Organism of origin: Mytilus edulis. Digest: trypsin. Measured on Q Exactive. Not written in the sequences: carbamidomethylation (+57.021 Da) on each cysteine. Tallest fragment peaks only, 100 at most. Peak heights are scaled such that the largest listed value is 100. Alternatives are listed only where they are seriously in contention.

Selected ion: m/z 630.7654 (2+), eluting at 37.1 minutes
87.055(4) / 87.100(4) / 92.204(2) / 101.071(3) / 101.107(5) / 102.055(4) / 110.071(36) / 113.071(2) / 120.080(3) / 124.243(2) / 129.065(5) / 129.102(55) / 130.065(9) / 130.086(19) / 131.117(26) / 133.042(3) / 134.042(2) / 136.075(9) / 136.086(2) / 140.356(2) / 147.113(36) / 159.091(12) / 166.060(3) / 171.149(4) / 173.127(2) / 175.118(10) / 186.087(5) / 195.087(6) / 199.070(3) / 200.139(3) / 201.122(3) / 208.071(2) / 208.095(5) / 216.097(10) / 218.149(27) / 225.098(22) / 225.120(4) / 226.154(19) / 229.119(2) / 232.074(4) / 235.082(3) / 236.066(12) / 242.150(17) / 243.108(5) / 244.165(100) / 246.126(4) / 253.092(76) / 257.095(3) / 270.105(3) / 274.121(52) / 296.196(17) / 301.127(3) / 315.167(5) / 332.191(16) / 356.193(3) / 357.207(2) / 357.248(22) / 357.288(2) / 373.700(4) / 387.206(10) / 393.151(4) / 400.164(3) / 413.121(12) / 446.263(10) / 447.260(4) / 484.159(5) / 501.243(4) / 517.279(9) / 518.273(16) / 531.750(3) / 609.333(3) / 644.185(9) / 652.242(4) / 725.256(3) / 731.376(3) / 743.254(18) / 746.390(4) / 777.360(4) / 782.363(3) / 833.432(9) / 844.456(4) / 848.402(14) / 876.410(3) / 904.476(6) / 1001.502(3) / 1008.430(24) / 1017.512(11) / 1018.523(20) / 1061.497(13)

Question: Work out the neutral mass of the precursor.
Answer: Neutral mass = 2 × (m/z − 1.00728) = 1259.516 Da.

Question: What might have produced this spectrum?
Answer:
1) DHCACVWNAK - almost certain, 99%

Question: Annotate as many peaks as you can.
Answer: y1 (147.11), y2 (218.15), y3 (332.19), y4 (518.27), y6 (777.36), y7 (848.40), y8 (1008.43), b2 (253.09), b3 (413.12), b4 (484.16), b5 (644.19), b6 (743.25), y1-H2O (129.10), y1-NH3 (130.09), y2-H2O (200.14), y2-NH3 (201.12), y3-NH3 (315.17), y4-NH3 (501.24), b2-H2O (235.08), b6-H2O (725.26), a2 (225.10), imm N (87.06), imm K (101.11), imm H (110.07), imm C(cam) (133.04), imm W (159.09)

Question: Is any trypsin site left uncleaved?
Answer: It has none.